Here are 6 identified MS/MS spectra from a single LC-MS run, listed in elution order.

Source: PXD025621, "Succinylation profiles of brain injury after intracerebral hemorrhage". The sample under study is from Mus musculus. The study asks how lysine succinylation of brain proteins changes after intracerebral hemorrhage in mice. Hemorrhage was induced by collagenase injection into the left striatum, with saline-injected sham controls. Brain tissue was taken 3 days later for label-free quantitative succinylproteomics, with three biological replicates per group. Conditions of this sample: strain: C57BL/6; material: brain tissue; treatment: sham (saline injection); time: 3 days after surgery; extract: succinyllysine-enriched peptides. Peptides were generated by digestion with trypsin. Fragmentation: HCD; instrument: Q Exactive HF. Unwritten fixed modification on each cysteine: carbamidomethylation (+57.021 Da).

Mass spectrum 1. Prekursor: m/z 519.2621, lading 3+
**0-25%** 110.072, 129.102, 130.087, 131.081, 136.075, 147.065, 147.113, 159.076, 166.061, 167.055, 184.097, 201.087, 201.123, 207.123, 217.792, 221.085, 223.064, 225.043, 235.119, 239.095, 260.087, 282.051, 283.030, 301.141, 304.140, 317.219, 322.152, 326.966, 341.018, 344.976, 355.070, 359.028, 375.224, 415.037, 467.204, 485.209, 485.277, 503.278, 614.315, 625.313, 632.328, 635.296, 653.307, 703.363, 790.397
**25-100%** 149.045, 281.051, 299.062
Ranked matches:
1. PHSYPALSAEQK(+100.02)K, probability 90%
Calculated monoisotopic mass: 1554.7678 Da; Protein: Fructose-bisphosphate aldolase C (Aldoc, P05063); Position in protein: 2-14
Peak annotations: 235.12 b2, 653.31 b6, 485.21 b4, 147.11 y1, 129.10 y1-H2O, 110.07 immonium H, 375.22 y2, 790.40 y6, 635.30 b6-H2O, 632.33 y4, 467.20 b4-H2O, 130.09 y1-NH3, 703.36 y5, 136.08 immonium Y, 614.32 y4-H2O, 322.15 b3, 207.12 a2, 503.28 y3, 625.31 a6, 304.14 b3-H2O

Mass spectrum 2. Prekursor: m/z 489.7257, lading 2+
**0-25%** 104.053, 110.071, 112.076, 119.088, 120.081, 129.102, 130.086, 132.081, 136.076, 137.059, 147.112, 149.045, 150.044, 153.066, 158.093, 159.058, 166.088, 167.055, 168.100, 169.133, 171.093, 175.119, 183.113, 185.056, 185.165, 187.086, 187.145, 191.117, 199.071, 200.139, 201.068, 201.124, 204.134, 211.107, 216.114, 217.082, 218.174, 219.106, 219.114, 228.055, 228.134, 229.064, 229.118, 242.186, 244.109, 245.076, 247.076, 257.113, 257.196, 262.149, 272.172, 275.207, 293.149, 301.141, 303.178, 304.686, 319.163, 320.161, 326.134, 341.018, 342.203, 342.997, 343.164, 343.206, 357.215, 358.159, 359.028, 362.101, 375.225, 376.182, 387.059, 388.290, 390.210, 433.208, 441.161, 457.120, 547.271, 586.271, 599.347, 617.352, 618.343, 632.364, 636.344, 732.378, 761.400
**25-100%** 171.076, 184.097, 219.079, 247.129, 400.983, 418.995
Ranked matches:
1. DMDELK(+100.02)K, probability 90%
Calculated monoisotopic mass: 977.4376 Da; Protein: Sodium/potassium-transporting ATPase subunit alpha-1 (Atp1a1, Q8VDN2); Position in protein: 31-37
Peak annotations: 219.08 a2, 129.10 y1-H2O, 375.23 y2, 147.11 y1, 732.38 y5, 130.09 y1-NH3, 247.08 b2, 104.05 immonium M, 617.35 y4, 229.06 b2-H2O, 599.35 y4-H2O, 362.10 b3, 357.22 y2-H2O

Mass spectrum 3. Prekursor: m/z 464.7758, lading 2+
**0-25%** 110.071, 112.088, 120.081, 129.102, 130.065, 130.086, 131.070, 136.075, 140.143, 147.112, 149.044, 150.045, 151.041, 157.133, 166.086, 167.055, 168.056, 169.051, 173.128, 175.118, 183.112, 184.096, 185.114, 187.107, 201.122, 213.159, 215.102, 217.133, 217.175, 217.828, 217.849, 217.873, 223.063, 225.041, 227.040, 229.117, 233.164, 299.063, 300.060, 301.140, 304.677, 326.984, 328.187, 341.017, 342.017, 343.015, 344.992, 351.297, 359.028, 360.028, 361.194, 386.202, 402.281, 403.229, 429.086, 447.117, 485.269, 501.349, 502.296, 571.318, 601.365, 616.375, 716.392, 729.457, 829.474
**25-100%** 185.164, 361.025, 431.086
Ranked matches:
1. VLDVVK(+100.02)R, probability 99%
Calculated monoisotopic mass: 927.5389 Da; Protein: Threonine synthase-like 1 (Thnsl1, Q8BH55); Position in protein: 216-222
Peak annotations: 185.16 a2, 716.39 y5, 175.12 y1, 601.37 y4, 213.16 b2, 502.30 y3, 328.19 b3, 829.47 y6, 386.20 y2-NH3, 403.23 y2, 485.27 y3-NH3, 112.09 immonium R-NH3

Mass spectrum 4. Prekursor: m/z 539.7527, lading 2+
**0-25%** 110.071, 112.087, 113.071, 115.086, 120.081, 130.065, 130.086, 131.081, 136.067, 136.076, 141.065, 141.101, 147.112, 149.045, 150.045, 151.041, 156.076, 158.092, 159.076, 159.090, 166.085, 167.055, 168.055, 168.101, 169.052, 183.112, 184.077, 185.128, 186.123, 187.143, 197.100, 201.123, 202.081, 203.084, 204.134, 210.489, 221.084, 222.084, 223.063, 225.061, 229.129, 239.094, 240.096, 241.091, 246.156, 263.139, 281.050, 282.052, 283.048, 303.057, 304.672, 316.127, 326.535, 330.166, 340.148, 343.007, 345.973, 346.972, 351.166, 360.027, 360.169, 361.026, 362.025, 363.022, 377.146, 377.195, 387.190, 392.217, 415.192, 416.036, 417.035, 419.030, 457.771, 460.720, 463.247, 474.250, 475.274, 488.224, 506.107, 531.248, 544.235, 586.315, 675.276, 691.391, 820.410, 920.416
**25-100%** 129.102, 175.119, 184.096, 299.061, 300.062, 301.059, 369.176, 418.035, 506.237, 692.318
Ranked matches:
1. GTK(+100.02)WEMAR, probability 99%
Calculated monoisotopic mass: 1077.4913 Da; Protein: Neurofilament medium polypeptide (Nefm, P08553); Position in protein: 370-377
Peak annotations: 692.32 y5, 506.24 y4, 369.18 b3-H2O, 175.12 y1, 377.20 y3, 131.08 a2, 387.19 b3, 920.42 y6, 246.16 y2, 158.09 y1-NH3, 159.08 b2, 141.07 b2-H2O, 360.17 y3-NH3, 460.72 y6 2+, 229.13 y2-NH3, 159.09 immonium W, 488.22 y4-H2O, 675.28 internal K(+100.02)WEM, 531.25 precursor-NH3 2+, 112.09 immonium R-NH3

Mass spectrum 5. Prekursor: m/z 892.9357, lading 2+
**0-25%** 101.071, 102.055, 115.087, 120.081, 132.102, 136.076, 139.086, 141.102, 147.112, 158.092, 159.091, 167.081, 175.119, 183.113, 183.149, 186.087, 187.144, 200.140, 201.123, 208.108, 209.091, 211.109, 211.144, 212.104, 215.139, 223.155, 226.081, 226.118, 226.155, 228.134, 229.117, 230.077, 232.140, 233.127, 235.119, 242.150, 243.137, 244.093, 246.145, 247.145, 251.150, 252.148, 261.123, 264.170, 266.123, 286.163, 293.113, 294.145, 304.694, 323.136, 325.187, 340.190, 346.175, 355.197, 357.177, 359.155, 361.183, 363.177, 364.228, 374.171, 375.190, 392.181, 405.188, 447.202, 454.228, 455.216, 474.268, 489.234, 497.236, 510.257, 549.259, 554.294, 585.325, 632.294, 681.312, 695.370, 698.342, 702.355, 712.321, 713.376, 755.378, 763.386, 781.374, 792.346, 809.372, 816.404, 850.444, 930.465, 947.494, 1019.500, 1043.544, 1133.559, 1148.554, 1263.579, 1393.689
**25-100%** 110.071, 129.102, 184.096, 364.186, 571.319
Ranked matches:
1. K(+100.02)YPYWPHQPIENL, probability 99%
Calculated monoisotopic mass: 1783.8570 Da; Protein: ATP synthase peripheral stalk subunit d, mitochondrial (Atp5pd, Q9DCX2); Position in protein: 149-161
Peak annotations: 364.19 a2, 110.07 immonium H, 392.18 b2, 809.37 internal PYWPHQ, 363.18 internal PHQ, 201.12 a1, 136.08 immonium Y, 947.49 y8, 585.33 y5, 1393.69 y11, 159.09 immonium W, 101.07 immonium Q, 447.20 internal PYW, 246.15 y2, 850.44 y7, 229.12 y2-NH3, 681.31 internal PYWPH, 102.06 immonium E, 702.36 internal PHQPIE, 713.38 y6, 374.17 b2-H2O, 132.10 y1, 930.47 y8-NH3, 228.13 y2-H2O, 357.18 y3-H2O, 549.26 internal WPHQ, 489.23 b3, 695.37 y6-H2O, 454.23 internal PIEN, 375.19 y3

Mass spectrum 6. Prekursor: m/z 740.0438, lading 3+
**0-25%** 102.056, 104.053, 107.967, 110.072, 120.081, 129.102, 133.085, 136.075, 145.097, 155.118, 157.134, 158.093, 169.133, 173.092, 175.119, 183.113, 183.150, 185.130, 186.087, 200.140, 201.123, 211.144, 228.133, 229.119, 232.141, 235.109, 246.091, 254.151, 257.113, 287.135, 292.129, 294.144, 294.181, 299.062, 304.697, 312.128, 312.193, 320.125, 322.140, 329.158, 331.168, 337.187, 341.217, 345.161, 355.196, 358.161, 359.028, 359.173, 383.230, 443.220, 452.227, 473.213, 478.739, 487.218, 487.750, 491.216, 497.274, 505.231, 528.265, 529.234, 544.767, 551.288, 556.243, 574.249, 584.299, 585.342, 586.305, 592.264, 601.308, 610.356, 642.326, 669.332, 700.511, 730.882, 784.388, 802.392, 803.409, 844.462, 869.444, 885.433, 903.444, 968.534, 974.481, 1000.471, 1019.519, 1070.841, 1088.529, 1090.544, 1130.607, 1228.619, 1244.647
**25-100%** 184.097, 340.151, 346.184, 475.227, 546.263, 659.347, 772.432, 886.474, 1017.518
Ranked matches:
1. EK(+100.02)FSPLTANLMNLLAENGR, probability 99%
Calculated monoisotopic mass: 2217.1100 Da; Protein: ATP synthase peripheral stalk subunit OSCP, mitochondrial (Atp5po, Q9DB20); Position in protein: 99-117
Peak annotations: 546.26 y5, 659.35 y6, 886.47 y8, 340.15 b2-H2O, 1017.52 y9, 346.18 y3, 475.23 y4, 772.43 y7, 478.74 b8-H2O 2+, 358.16 b2, 443.22 b7-H2O 2+, 120.08 immonium F, 186.09 internal AN, 200.14 internal NL-CO, 287.14 internal TAN, 104.05 immonium M, 802.39 b6, 574.25 b4-H2O, 359.17 internal NLM, 175.12 y1, 228.13 internal NL, 487.22 b3-H2O, 452.23 b7 2+, 1088.53 b9, 869.44 y8-NH3, 592.26 b4, 232.14 y2, 246.09 internal MN, 601.31 b10 2+, 505.23 b3, 885.43 b7-H2O, 173.09 internal TA, 497.27 internal PLTAN, 235.11 internal FS, 294.18 internal PLT-H2O, 183.15 internal PL-CO, 610.36 internal PLTANL, 903.44 b7, 329.16 y3-NH3, 544.77 b9 2+, 312.19 internal PLT, 974.48 b8, 211.14 internal PL, 158.09 y1-NH3, 341.22 internal NLL, 642.33 y6-NH3, 1244.65 y11, 185.13 internal LA, 784.39 b6-H2O, 529.23 y5-NH3, 1130.61 y10, 157.13 internal LA-CO, 145.10 internal TA-CO, 345.16 b5 2+, 487.75 b8 2+, 383.23 internal PLTA, 102.06 a1